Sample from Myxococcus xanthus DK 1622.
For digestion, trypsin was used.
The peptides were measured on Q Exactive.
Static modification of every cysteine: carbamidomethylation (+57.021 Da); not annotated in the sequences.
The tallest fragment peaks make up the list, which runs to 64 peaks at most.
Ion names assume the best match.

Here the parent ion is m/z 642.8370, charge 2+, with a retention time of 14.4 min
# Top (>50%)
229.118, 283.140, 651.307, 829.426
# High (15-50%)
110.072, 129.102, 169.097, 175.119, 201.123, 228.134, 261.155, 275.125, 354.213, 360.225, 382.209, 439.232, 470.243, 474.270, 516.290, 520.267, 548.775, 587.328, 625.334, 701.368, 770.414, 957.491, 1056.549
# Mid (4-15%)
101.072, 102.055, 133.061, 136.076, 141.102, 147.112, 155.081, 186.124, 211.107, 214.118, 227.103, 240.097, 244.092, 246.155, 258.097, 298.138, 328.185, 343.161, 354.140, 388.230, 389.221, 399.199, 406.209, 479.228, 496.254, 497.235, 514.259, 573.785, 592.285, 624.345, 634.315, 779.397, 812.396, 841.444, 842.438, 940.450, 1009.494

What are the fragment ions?
| m/z | ion |
|---|---|
| 229.12 | b2 |
| 829.43 | y9 |
| 701.37 | y8 |
| 516.29 | y6 |
| 201.12 | a2 |
| 175.12 | y1 |
| 957.49 | y10 |
| 587.33 | y7 |
| 520.27 | y11-17^2+ |
| 1056.55 | y11 |
| 101.07 | imm Q |
| 940.45 | y10-17 |
| 211.11 | b2-18 |
| 388.23 | y4 |
| 328.19 | b3 |
| 246.16 | y2 |
| 214.12 | AAA internal |
| 812.40 | y9-17 |
| 102.06 | imm E |
| 634.32 | p-17^2+ |

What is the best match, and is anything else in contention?
VEVQQNAGAAAAR
Est. probability: 99%
Runners-up: nothing close

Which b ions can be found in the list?
b2 and b3.